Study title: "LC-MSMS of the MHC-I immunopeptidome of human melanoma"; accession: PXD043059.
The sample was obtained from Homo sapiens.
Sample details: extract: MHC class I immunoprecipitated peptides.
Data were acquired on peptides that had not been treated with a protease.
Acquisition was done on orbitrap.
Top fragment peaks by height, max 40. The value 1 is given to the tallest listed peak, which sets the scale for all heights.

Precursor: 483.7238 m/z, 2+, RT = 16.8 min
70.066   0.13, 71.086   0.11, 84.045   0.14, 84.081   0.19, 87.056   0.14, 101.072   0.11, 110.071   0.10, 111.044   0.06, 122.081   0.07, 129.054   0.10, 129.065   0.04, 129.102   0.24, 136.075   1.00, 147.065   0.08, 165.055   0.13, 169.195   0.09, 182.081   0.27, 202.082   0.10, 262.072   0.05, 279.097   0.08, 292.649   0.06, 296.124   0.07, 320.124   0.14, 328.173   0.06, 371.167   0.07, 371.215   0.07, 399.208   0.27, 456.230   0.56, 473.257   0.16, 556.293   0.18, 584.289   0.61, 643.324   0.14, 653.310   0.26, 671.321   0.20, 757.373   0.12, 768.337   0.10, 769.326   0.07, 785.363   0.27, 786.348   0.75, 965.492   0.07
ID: RGNAGQSNY
Assignment confidence: 99%
Not ruled out: nothing close
PTMs: none | Calculated monoisotopic mass: 965.4315 Da | Mass error: +1.6 ppm | Intensity explained: 66% | Cleavages seen: 6 of 8 | Protein: Fatty acid synthase (FASN, P49327) | Measured neutral mass: 965.433 Da | Order taken from the database: R1-N3
Assigned peaks: 84.05 [imm. Q-NH3]; 87.06 [imm. N]; 101.07 [imm. Q]; 129.07 [internal-AG]; 136.08 [imm. Y]; 182.08 [y(1)]; 202.08 [internal-SN]; 279.10 [y(2)-NH3]; 292.65 [b(6)^2]; 296.12 [y(2)]; 328.17 [b(3)]; 371.17 [internal-NAGQ]; 371.22 [a(4)]; 399.21 [b(4)]; 456.23 [b(5)]; 556.29 [a(6)]; 584.29 [b(6)]; 643.32 [a(7)]; 653.31 [b(7)-H2O]; 671.32 [b(7)]; 757.37 [a(8)]; 768.34 [b(8)-NH3]; 785.36 [b(8)]